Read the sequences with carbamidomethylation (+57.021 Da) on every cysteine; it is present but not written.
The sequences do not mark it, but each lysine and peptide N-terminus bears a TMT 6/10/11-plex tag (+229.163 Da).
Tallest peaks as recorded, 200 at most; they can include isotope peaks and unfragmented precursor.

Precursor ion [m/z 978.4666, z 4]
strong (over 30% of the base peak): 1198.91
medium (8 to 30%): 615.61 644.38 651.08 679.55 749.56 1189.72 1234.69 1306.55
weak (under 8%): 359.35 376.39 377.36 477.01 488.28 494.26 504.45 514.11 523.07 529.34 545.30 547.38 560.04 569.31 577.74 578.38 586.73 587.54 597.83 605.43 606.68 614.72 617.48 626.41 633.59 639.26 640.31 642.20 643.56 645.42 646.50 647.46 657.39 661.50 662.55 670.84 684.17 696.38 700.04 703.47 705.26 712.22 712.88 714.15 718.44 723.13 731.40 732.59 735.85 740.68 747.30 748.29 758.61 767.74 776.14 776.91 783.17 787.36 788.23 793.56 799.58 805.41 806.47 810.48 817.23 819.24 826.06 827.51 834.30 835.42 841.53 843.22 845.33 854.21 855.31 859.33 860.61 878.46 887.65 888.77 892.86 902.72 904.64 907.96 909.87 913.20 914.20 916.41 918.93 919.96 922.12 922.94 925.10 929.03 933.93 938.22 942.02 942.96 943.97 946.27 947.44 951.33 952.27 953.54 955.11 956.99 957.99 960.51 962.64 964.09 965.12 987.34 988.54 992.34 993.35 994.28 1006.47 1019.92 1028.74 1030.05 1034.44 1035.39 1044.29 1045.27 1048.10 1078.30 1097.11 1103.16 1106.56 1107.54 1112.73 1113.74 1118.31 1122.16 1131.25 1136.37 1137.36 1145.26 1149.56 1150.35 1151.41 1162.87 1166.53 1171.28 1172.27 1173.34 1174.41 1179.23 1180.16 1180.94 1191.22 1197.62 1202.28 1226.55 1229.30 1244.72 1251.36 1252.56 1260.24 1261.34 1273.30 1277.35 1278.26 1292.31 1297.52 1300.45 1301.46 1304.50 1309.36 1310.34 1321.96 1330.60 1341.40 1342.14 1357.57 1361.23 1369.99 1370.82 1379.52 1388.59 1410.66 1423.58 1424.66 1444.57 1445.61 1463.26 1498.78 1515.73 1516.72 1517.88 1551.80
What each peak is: 605.43 [y3 +TQK], 805.41 [y5 +SL], 1136.37 [y8 +PSM[+15.9949]], 712.22 [y11^2+ +GDD], 826.06 [y13^2+ +VQ], 1034.44 [y17^2+], 1106.56 [y19^2+ +GS], 1198.91 [y21^2+ +PS], 1306.55 [y24^2+ +GSA], 644.38 [b4], 731.40 [b5 +S], 859.33 [b6 +Q], 987.34 [b7 +Q], 1300.45 [b11], 651.08 [b11^2+], 679.55 [b12^2+ +G], 1515.73 [b14 +SA], 1244.72 [b24^2+], 1189.72 [y21-H2O^2+], 645.42 [b4 M+1], 732.59 [b5 M+1], 806.47 [y5 M+1], 988.54 [b7 M+1], 1137.36 [y8 M+1], 1301.46 [b11 M+1], 1516.72 [b14 M+1]
Assignment: EEGVSQQGQGAGSAPSGSGSSWVQGDDPSM[+15.9949]SLTQK
Match probability: 0.99
Alternatives: none close
Molecular formula: C155[13C]8H258N44[15N]2O63S
Calculated monoisotopic mass: 3909.8329 Da
Protein: 182 kDa tankyrase-1-binding protein (TNKS1BP1, Q9C0C2)
Neutral mass: 3909.837 Da
Residues whose order the peaks leave open: E1-V4, G8-A11, S13-A14, P15-S16, G17-S18, G19-W22, V23-Q24, G25-D27, P28-M30, S31-L32, T33-K35

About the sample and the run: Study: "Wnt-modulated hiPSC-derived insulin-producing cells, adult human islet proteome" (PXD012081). Organism: Homo sapiens. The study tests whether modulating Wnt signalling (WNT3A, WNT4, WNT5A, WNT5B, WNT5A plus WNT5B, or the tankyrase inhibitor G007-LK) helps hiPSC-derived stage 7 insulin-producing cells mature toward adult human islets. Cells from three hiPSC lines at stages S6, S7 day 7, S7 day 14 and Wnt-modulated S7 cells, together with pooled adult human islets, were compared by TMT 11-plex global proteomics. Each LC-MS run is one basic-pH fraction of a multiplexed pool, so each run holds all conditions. Recorded for this sample: run type: fraction series; material: hiPSC-derived pancreatic endocrine cells and adult pancreatic islets (mixed in TMT pool); extract: basic pH reversed-phase peptide fraction. Peptides were produced with trypsin as the protease. Acquired on Orbitrap Fusion with CID. Fragment masses are of low resolution, good to about 0.5 m/z.